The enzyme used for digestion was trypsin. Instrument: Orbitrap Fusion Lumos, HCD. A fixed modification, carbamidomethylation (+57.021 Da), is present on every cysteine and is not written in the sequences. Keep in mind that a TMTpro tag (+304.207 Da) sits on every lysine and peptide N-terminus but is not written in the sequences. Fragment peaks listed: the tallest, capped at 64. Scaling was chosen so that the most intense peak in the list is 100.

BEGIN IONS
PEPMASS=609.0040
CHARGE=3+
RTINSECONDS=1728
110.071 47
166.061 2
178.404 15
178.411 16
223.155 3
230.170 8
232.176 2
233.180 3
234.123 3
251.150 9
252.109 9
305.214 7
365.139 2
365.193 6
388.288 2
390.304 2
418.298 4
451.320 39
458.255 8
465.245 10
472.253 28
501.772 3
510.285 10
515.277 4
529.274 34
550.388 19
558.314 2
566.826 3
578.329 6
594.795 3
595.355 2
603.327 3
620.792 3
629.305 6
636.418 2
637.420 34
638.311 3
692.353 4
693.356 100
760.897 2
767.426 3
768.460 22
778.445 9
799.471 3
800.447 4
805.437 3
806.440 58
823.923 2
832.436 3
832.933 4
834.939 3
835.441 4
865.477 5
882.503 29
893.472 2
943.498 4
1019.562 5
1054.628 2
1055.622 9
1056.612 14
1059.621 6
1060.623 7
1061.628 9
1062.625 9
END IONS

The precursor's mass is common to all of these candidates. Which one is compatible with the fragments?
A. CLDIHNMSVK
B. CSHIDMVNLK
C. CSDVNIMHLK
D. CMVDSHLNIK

Pick A, CLDIHNMSVK.

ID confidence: 0.99
Peak labels:
y1: 451.320
y2: 550.388
y3: 637.420
y4: 768.460
y5: 882.503
y6: 1019.562
y6^2: 510.285
y7^2: 566.826
b1: 465.245
b2: 578.329
b3: 693.356
b4: 806.440
b5: 943.498
b5^2: 472.253
b6^2: 529.274
b7^2: 594.795
b8^2: 638.311
y5-NH3: 865.477
y6-NH3^2: 501.772
y7-NH3^2: 558.314
b8-H2O^2: 629.305
a4: 778.445
precursor-NH3^3: 603.327
internal IH-CO: 223.155
internal IH: 251.150
internal HN: 252.109
internal IHN: 365.193
H immonium: 110.071
cleaved tag: 305.214